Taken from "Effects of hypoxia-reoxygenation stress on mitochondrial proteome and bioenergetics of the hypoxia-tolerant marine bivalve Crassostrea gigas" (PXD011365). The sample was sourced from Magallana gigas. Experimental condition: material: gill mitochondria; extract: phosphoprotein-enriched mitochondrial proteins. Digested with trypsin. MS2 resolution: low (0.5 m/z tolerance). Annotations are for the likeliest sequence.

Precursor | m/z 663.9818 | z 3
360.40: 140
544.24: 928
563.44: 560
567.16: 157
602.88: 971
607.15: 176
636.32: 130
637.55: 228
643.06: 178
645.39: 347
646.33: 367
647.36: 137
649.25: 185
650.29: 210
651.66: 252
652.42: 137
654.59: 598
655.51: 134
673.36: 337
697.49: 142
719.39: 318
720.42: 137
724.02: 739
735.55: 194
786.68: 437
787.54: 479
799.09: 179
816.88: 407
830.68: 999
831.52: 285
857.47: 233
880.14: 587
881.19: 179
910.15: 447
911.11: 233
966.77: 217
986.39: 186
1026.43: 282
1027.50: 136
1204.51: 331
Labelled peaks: 544.24: y5 | 567.16: b11^2+ or y10-H2O^2+ | 602.88: b12^2+ | 650.29: b13-H2O^2+ | 673.36: y6 | 724.02: b14^2+ | 857.47: y8 | 880.14: b17^2+ | 986.39: b10 | 1204.51: b12
Proposed peptides:
1. VPGSGDPDNFFAIEPTNGR, probability 90%
Formula: C87H128N24O30; Matched intensity: 35%; Bonds covered: 6 of 18; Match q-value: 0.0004; Measured neutral mass: 1988.924 Da; Order not fixed by the main ion series: V1-F10, P15-N17, G18-R19